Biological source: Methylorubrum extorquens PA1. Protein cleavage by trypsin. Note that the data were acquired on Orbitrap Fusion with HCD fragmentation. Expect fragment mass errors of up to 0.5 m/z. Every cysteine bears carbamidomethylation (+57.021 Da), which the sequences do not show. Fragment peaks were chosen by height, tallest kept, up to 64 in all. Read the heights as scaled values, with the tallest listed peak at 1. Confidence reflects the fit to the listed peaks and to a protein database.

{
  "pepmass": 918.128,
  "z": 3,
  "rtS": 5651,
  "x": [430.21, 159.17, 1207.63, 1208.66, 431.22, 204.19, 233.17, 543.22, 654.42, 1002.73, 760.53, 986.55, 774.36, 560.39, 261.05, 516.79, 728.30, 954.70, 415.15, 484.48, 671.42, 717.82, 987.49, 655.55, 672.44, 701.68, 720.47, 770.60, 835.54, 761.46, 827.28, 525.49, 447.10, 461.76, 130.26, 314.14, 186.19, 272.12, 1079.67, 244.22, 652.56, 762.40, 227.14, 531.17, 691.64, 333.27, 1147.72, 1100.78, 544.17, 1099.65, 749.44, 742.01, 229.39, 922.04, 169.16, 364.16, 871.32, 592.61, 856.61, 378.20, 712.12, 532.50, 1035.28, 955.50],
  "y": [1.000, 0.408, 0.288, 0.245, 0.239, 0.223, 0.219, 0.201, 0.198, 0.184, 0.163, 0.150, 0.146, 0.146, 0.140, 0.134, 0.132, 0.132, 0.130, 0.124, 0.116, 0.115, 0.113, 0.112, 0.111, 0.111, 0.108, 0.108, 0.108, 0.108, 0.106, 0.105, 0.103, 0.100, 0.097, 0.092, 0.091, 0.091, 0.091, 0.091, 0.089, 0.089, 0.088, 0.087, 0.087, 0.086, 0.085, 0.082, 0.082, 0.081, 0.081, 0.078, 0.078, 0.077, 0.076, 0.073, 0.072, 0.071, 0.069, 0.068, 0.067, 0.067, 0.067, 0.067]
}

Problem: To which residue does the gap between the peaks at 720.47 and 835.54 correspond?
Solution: Peak-to-peak difference 115.07; matches aspartate (D), residue mass 115.03.

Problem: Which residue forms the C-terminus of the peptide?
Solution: Lysine, symbol K.

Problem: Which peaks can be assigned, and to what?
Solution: 204.19 is y2 | 333.27 is y3 | 430.21 is y4 | 543.22 is y5 | 671.42 is y6 | 770.60 is y7 | 986.55 is y9 | 1099.65 is y10 | 227.14 is b2 | 364.16 is b3 | 720.47 is b6 | 835.54 is b7 | 1207.63 is b10 | 827.28 is b13++ | 186.19 is y2-H2O | 654.42 is y6-NH3 | 922.04 is y15-H2O++ | 159.17 is W immonium | 431.22 is y4 isotope | 544.17 is y5 isotope | 655.55 is y6-NH3 isotope | 987.49 is y9 isotope | 1208.66 is b10 isotope

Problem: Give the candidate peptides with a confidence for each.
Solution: LLHQLDDGWEPYWLDTVQIPEGK - 0.99

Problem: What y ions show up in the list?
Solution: y2, y3, y4, y5, y6, y7, y9 and y10.

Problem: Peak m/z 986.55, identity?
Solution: The peak at m/z 986.55 belongs to y9, i.e. the last 9 residues (DTVQIPEGK), charge 1+.

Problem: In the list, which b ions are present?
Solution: b2, b3, b6, b7, b10 and b13.

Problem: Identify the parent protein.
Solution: Multicopper oxidase family protein (KEC54_13540, A0AAX3WLU2), residues 422 to 444; number of other genes with the same peptide: 1.